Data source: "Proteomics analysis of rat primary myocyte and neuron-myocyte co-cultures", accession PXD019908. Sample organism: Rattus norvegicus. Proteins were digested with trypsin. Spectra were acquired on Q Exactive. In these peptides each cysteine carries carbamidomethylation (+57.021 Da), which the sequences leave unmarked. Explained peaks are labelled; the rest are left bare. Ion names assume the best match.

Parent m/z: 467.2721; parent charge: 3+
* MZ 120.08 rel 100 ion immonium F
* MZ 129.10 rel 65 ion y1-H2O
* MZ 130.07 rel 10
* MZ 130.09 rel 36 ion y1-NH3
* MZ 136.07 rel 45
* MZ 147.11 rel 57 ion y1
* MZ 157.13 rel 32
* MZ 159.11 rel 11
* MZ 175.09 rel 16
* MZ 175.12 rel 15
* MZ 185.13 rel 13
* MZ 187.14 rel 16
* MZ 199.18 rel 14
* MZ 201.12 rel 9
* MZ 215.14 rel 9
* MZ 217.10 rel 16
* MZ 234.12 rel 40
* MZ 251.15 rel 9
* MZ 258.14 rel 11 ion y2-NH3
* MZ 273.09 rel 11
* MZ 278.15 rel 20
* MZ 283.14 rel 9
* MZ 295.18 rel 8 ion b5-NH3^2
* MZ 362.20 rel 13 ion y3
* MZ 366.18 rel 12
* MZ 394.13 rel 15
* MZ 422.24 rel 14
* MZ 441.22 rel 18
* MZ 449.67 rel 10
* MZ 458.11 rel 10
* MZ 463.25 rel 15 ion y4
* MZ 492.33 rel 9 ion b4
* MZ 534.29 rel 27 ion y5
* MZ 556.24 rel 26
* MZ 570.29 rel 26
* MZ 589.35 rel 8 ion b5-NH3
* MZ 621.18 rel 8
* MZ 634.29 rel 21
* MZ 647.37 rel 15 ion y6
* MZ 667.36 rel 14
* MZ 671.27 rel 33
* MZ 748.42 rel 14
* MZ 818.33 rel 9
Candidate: KLLHNFLATSQK
Probability: 99%
Other candidates: nothing close
Modifications: none
Monoisotopic mass: 1398.7983 Da
Mass error: -2.8 ppm
Share of listed intensity explained: 41%
Source protein: Acyl-CoA thioesterase 9 (Acot9, F7ETS0)
Species: Rattus norvegicus
Measured neutral mass: 1398.794 Da
Order taken from the database: K1-H4, N5-F6, S10-Q11